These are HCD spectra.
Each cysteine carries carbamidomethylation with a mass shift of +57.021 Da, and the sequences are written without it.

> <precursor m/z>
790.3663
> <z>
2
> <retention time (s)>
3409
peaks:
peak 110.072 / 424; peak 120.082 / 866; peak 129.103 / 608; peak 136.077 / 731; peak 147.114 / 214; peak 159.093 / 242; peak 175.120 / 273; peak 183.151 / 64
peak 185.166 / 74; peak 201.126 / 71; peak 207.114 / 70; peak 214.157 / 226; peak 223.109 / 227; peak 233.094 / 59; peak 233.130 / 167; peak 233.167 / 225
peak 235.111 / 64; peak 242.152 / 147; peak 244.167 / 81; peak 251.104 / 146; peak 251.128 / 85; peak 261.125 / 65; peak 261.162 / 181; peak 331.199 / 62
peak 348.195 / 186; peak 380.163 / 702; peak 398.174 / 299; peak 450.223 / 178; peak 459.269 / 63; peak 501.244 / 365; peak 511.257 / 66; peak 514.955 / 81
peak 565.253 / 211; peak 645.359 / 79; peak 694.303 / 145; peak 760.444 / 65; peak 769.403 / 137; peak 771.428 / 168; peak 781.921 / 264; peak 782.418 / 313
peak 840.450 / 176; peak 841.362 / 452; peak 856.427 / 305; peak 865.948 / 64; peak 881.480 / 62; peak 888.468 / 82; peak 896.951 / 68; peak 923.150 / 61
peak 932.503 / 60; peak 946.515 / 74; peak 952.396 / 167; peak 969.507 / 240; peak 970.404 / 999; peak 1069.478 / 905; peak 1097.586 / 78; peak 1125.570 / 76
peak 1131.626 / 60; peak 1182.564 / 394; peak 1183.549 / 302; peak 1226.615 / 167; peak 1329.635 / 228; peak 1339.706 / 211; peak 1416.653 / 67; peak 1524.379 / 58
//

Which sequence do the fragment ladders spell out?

From precursor m/z 790.3663 and charge 2+, the neutral mass comes to 1578.718 Da.

y series from the C-terminal end, starting value H2O + H+ (19.018):
y1 147.114: +128.096 = K
y? 450.223: +303.109 = residues not identified by this step
y? 565.253: +115.030 = D
y? 694.303: +129.050 = E
y? 841.362: +147.059 = F
y? 970.404: +129.042 = E
y? 1069.478: +99.074 = V
y? 1182.564: +113.086 = L/I
y? 1329.635: +147.071 = F
y? 1416.653: +87.018 = S
The gap from the last y ion to the whole peptide (MH+) is 163.07, which corresponds to Y

Reading the b ions from the N-terminus, with a proton (1.007) as the start:
b2 251.104: +250.097 = a gap that could be S + Y
b3 398.174: +147.070 = F
b4 511.257: +113.083 = L/I

Reading, N- to C-terminus: YSFLVEFED{303.109}K (unresolved stretches are given as masses). L is written for L/I.

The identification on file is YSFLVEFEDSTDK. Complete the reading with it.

The gap of 303.109 is STD, calculated 303.107.
The peptide's calculated mass is 1578.709 Da.

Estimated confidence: almost certain, 99%
Peak identities: 120.08 -> Imm-F, 129.10 -> y1-H2O, 136.08 -> Imm-Y, 147.11 -> y1, 207.11 -> internal SF-CO, 223.11 -> a2, 233.09 -> b2-H2O, 233.17 -> internal FL-CO, 235.11 -> internal SF, 251.10 -> b2, 261.16 -> internal FL, 348.20 -> internal SFL, 380.16 -> b3-H2O, 398.17 -> b3, 450.22 -> y4, 511.26 -> b4, 565.25 -> y5, 694.30 -> y6, 841.36 -> y7, 952.40 -> y8-H2O, 970.40 -> y8, 1069.48 -> y9, 1182.56 -> y10, 1329.64 -> y11, 1416.65 -> y12